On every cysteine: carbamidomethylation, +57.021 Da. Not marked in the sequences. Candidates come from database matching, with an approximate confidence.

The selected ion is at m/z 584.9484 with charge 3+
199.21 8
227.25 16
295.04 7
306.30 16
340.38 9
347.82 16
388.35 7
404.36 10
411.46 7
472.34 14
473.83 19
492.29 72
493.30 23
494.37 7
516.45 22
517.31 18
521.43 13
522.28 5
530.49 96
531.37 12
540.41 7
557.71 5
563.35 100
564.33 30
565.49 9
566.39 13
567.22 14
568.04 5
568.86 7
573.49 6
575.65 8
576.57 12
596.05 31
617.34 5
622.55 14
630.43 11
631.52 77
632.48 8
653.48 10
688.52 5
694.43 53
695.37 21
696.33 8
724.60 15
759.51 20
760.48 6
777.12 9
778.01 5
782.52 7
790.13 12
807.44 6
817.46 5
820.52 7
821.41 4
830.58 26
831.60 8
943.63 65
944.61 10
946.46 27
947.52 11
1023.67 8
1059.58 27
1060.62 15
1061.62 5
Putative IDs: {"LSEKETEELMAWMR": 0.99}
PTMs: none; Monoisotopic mass: 1751.8222 Da; Explained intensity: 63%; Cleavages seen: 10 of 13; Protein match: Heat shock protein 75 kDa, mitochondrial (Trap1, Q5XHZ0); Residues: 576-589
Interpreted peaks:
199.21 8 n/a
227.25 16 n/a
295.04 7 n/a
306.30 16 y2
340.38 9 n/a
347.82 16 y5++
388.35 7 n/a
404.36 10 y6++
411.46 7 n/a
472.34 14 n/a
473.83 19 b8++
492.29 72 y3
493.30 23 y3 isotope
494.37 7 n/a
516.45 22 n/a
517.31 18 n/a
521.43 13 b9-H2O++
522.28 5 n/a
530.49 96 b9++
531.37 12 n/a
540.41 7 n/a
557.71 5 n/a
563.35 100 y4
564.33 30 y4 isotope
565.49 9 n/a
566.39 13 n/a
567.22 14 n/a
568.04 5 n/a
568.86 7 n/a
573.49 6 n/a
575.65 8 n/a
576.57 12 n/a
596.05 31 b10++
617.34 5 n/a
622.55 14 b11-H2O++
630.43 11 n/a
631.52 77 b11++
632.48 8 n/a
653.48 10 n/a
688.52 5 b6
694.43 53 y5
695.37 21 y5 isotope
696.33 8 n/a
724.60 15 b12++
759.51 20 n/a
760.48 6 n/a
777.12 9 y12++
778.01 5 n/a
782.52 7 n/a
790.13 12 b13++
807.44 6 y6
817.46 5 b7
820.52 7 y13++
821.41 4 n/a
830.58 26 n/a
831.60 8 n/a
943.63 65 n/a
944.61 10 n/a
946.46 27 b8
947.52 11 b8 isotope
1023.67 8 n/a
1059.58 27 b9
1060.62 15 b9 isotope
1061.62 5 n/a

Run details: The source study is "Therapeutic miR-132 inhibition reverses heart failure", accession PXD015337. The sample was sourced from Rattus norvegicus. Recorded for this sample: material: neonatal rat cardiomyocytes, membrane protein fraction. Peptides were generated by digestion with trypsin. Acquisition instrument: Orbitrap Fusion Lumos. Expect fragment mass errors of up to 0.5 m/z.